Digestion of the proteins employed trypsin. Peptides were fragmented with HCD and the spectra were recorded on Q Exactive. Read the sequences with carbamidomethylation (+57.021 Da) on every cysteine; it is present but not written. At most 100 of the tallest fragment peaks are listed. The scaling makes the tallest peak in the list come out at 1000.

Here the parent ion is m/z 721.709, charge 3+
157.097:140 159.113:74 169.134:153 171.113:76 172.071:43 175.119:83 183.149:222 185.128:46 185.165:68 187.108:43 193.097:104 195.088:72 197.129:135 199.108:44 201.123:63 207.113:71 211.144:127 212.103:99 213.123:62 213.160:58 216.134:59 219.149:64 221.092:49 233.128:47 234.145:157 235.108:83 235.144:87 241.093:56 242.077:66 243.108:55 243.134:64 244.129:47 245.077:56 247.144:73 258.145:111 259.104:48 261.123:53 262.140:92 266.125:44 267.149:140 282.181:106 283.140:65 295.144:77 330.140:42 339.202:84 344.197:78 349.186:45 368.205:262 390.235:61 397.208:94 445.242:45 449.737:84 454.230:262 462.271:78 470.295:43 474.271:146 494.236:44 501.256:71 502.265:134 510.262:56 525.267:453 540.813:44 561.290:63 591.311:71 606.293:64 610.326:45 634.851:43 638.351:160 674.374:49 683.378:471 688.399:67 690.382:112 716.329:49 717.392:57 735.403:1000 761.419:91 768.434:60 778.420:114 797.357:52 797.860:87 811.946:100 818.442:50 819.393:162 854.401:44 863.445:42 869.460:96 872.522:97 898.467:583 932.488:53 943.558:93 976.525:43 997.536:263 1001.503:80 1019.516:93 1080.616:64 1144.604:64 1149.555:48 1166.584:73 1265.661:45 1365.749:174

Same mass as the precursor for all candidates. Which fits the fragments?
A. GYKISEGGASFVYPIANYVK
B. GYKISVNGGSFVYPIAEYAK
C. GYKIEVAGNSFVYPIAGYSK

Selected: C, GYKIEVAGNSFVYPIAGYSK. b and y ions with a match: 3 for A, 4 for B and 24 for C.

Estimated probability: 99%
Marked peaks: y2 234.145, y3 397.208, y3++ 199.108, y4 454.230, y5 525.267, y6 638.351, y7 735.403, y7++ 368.205, y8 898.467, y8++ 449.737, y9 997.536, y10 1144.604, b2 221.092, b3 349.186, b4 462.271, b5 591.311, b6 690.382, b7 761.419, b8 818.442, b9 932.488, b10 1019.516, b10++ 510.262, b11 1166.584, b12 1265.661, y2-H2O 216.134, y7-H2O 717.392, b4-NH3 445.242, b10-H2O 1001.503, b10-H2O++ 501.256, b11-NH3 1149.555, a2 193.097, int(VA) 171.113, int(GN) 172.071, int(PI-CO) 183.149, int(IA) 185.128, int(SF-CO) 207.113, int(PI) 211.144, int(FV-CO) 219.149, int(YP-CO) 233.128, int(SF) 235.108, int(GNS-H2O) 241.093, int(AGN) 243.108, int(IE) 243.134, int(FV) 247.144, int(GNS) 259.104, int(YP) 261.123, int(PIA) 282.181, int(AGNS) 330.140, int(PIAG) 339.202, int(KIEV) 470.295, int(PIAGY) 502.265
Probably co-isolated: GVTPVFFDESADSGLPSTHAAINALKDK (4+), giving b2 157.097, b3 258.145, y2 262.140, y3 390.235, y6 688.399, y8 872.522, y9 943.558, y10 1080.616, y13 1365.749